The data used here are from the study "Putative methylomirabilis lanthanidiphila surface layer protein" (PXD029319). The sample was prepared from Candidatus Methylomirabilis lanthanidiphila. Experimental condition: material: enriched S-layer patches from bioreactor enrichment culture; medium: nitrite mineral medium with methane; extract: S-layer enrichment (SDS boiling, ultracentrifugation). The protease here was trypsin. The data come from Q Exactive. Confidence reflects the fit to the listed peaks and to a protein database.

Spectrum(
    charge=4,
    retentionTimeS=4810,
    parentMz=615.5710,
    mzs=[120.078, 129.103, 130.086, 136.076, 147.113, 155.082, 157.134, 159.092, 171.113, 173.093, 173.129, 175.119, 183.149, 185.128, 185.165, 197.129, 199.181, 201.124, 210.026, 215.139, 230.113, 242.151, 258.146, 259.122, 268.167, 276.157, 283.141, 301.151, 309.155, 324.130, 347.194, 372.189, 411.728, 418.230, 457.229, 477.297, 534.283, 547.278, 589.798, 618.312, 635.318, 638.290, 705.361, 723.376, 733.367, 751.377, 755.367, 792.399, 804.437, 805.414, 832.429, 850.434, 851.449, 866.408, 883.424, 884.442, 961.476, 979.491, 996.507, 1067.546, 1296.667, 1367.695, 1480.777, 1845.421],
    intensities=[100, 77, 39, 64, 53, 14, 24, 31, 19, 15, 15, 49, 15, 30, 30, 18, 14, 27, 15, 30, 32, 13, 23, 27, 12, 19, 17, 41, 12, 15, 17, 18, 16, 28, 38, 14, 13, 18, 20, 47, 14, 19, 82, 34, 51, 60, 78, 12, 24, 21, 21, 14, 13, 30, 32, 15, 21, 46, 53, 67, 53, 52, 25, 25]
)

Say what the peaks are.
- 147.113: y1 +K
- 276.157: y2 +E
- 347.194: y3 +A
- 418.230: y4 +A
- 547.278: y5 +E
- 618.312: y6 +A
- 755.367: y7 +H
- 883.424: y8 +Q
- 996.507: y9 +L
- 1067.546: y10 +A
- 534.283: y10++
- 1296.667: y12 +TQ
- 1367.695: y13 +A
- 1480.777: y14 +L
- 805.414: y15++ +E
- 324.130: b3 +EGH
- 638.290: b6 +KDA
- 751.377: b7 +L
- 850.434: b8 +V
- 979.491: b9 +E
- 129.103: y1-H2O
- 130.086: y1-NH3
- 258.146: y2-H2O
- 301.151: y6-NH3++
- 866.408: y8-NH3
- 589.798: y11-NH3++
- 733.367: b7-H2O
- 832.429: b8-H2O
- 961.476: b9-H2O
- 723.376: b14-H2O++
- 155.082: int AT-H2O
- 157.134: int AL-CO
- 173.093: int AT
- 185.128: int AL
- 230.113: int TQ
- 242.151: int LQ
- 372.189: int ATQA

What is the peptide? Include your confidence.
{"EGHKDALVELATQALQHAEAAEK": "99%"}

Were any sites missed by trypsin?
1, C-terminal to K4.

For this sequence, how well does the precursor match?
Taking 615.5686 as the calculated m/z, the error equals +3.9 ppm.

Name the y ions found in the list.
y1, y2, y3, y4, y5, y6, y7, y8, y9, y10, y12, y13, y14 and y15.

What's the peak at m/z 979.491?
The ion b9 accounts for m/z 979.491: the first 9 residues (EGHKDALVE), charge 1+.